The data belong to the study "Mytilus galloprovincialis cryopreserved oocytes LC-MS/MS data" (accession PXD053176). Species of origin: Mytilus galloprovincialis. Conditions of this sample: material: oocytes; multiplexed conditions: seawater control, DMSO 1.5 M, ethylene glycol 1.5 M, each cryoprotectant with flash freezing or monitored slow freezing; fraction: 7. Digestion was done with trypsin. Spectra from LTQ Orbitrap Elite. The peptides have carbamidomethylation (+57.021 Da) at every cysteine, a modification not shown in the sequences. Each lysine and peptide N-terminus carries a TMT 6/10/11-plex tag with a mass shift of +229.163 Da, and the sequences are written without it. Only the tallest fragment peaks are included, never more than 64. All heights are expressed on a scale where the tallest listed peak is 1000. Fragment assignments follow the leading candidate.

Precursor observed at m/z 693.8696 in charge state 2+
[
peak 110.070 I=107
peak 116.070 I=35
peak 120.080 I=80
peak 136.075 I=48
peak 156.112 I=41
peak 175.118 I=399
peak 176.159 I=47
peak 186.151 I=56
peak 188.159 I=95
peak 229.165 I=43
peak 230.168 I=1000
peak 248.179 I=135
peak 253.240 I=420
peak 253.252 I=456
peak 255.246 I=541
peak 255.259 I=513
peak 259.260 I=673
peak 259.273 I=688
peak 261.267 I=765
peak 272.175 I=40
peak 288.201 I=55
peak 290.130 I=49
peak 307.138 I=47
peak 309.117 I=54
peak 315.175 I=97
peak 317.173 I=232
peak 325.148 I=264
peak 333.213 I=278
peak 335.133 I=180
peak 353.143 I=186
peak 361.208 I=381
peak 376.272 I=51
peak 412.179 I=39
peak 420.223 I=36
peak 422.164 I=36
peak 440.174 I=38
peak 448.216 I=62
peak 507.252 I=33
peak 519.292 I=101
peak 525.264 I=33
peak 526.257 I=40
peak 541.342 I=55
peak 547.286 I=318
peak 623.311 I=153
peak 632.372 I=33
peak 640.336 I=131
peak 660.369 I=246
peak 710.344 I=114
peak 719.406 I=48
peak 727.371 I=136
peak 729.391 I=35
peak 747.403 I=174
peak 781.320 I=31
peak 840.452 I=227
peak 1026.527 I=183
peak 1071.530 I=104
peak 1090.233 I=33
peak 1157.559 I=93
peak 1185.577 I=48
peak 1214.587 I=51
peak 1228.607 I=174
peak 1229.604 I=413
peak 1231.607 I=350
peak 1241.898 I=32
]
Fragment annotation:
175.118	y1
230.168	cleaved tag
288.201	y2
333.213	a1
353.143	int(PN(-17.03)GT)
361.208	b1
519.292	a2
526.257	y5-NH3
547.286	b2
623.311	y6-NH3
632.372	a3
640.336	y6
660.369	b3
710.344	y7-NH3
719.406	a4
727.371	y7
729.391	b4-H2O
747.403	b4
840.452	y8
1026.527	y9
Leading candidate: MWLSPN(-17.03)GTIR
Assignment confidence: 70%